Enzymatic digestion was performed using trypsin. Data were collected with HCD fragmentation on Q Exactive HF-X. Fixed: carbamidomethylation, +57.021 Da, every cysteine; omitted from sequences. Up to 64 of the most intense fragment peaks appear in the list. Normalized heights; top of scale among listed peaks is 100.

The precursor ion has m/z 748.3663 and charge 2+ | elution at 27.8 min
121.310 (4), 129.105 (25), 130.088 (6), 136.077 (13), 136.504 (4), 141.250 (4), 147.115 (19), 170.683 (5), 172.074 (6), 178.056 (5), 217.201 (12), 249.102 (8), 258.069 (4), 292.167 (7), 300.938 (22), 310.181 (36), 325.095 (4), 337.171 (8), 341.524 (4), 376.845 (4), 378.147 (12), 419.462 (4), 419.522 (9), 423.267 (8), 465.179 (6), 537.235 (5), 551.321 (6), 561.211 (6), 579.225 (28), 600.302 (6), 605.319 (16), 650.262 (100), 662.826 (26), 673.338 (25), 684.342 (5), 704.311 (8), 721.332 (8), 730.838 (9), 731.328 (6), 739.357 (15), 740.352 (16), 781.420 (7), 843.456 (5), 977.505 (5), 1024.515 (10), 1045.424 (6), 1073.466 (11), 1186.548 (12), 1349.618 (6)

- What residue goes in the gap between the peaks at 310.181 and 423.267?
  That is a gap of 113.086, so it matches leucine or isoleucine (L/I) (residue mass 113.084).

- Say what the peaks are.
  147.115 = y1 | 310.181 = y2 | 423.267 = y3 | 551.321 = y5 | 781.420 = y7 | 662.826 = y12(2+) | 172.074 = b2 | 1073.466 = b11 | 537.235 = b11(2+) | 1186.548 = b12 | 1349.618 = b13 | 129.105 = y1-H2O | 130.088 = y1-NH3 | 292.167 = y2-H2O | 739.357 = precursor-H2O(2+) | 136.077 = imm Y

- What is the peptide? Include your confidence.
  * GNNGEDKTEGAIYK - near certain, 99%

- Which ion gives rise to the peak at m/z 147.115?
  The peak at m/z 147.115 is the ion y1, which here means the last residue (K), charge 1+.